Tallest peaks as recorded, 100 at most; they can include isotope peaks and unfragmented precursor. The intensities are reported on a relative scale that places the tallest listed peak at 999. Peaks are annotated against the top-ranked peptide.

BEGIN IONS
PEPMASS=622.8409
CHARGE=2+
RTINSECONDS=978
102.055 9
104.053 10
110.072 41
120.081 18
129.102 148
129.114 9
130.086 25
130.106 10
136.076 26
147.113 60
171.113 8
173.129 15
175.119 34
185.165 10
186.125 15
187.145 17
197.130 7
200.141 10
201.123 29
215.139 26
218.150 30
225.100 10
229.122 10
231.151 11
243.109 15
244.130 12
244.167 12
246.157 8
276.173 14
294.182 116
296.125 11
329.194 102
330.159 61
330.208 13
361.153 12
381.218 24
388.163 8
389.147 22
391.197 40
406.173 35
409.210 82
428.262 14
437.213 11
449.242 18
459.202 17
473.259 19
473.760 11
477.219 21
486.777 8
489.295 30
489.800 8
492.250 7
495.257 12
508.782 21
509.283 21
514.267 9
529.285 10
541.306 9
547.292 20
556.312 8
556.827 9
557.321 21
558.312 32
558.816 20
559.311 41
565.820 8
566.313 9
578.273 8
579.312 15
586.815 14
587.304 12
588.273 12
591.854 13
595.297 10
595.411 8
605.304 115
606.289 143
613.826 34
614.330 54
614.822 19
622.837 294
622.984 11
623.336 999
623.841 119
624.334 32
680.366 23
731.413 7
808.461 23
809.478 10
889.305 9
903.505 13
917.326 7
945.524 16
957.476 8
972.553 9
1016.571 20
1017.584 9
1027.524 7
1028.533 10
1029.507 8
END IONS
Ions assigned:
  102.055 imm. E
  110.072 imm. H
  129.102 y1-H2O
  130.086 y1-NH3
  130.106 y1-H2O iso1
  136.076 imm. Y
  147.113 y1
  200.141 y2-H2O
  201.123 a2
  218.150 y2
  229.122 b2
  437.213 b4
  473.259 y8++
  473.760 y8++ iso1
  508.782 y9++
  509.283 y9++ iso1
  514.267 b9++
  547.292 b5-H2O
  556.312 y10-H2O++
  613.826 precursor-H2O++
  614.330 precursor-NH3++
  622.837 precursor++
  680.366 y6
  808.461 y7
  945.524 y8
  1016.571 y9
  1027.524 b9
Likeliest peptide: DIAHKLYGEAK (near certain, 99%)
Modifications: none | Chemical formula: C56H89N15O17 | Matched intensity: 27% | Bond coverage: 6 of 10 | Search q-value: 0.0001 | Protein: Putative arsenical pump-driving ATPase (arsA, Q6M0V5) | Residues: 325-335 | Protein's organism: Methanococcus maripaludis

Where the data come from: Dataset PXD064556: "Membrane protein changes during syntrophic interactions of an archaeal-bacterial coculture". Species listed for the study: Nitratidesulfovibrio vulgaris str. Hildenborough and Methanococcus maripaludis S2. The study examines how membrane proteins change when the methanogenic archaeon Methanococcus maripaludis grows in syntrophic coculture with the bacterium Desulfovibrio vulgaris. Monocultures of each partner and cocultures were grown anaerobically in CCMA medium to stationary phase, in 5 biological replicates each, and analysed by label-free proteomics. Experimental condition: treatment: monoculture; material: whole cells; medium: CCMA medium, anaerobic, 37 °C; time: stationary phase. For digestion, trypsin was used. Peptides were fragmented with HCD and the spectra were recorded on Orbitrap Exploris 480.